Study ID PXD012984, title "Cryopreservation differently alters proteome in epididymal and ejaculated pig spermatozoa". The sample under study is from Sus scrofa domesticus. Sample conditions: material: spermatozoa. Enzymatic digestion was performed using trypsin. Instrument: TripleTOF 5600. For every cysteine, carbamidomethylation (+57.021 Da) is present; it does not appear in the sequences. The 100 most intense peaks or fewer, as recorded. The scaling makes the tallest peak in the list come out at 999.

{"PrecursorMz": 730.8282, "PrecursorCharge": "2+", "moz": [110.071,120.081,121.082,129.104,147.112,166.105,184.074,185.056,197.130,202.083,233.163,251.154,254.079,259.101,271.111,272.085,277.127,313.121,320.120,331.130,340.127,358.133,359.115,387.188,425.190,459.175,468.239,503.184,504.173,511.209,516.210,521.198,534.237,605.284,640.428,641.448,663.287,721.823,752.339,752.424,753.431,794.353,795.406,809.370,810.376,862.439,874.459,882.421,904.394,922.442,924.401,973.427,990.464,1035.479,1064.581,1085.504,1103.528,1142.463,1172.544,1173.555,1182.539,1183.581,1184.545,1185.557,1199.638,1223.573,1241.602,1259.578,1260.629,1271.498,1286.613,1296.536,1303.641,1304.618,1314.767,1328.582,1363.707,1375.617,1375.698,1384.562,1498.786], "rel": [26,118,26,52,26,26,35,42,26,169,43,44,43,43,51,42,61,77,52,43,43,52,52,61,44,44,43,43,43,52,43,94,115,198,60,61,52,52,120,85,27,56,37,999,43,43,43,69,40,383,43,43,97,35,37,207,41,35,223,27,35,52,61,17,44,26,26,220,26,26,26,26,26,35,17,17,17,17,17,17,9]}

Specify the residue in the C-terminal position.
Lysine (K)

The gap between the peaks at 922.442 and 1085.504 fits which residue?
Observed 163.062, residue mass 163.063, matched to tyrosine (Y).

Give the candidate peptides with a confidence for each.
{"SNSSYLGFAEEEK": 0.99}

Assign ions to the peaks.
y1 (147.112), y4 (534.237), y5 (605.284), y6 (752.339), y7 (809.370), y8 (922.442), y9 (1085.504), y10 (1172.544), y11 (1259.578), b2 (202.083), y3-H2O (387.188), b2-H2O (184.074), b2-NH3 (185.056), b3-NH3 (272.085), b4-H2O (358.133), b4-NH3 (359.115), b5-H2O (521.198), b12-H2O (1296.536), prec-H2O++ (721.823), imm. F (120.081), y7 isotope (810.376), y10 isotope (1173.555)

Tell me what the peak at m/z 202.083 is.
Assignment for m/z 202.083: b2, i.e. the first 2 residues (SN), charge 1+.

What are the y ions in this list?
y1, y4, y5, y6, y7, y8, y9, y10 and y11.

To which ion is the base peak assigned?
Ion: y7. m/z: 809.370. Corresponds to the last 7 residues (GFAEEEK), charge 1+.

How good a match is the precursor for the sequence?
theoretical_mz=730.8306; error=-3.3 ppm.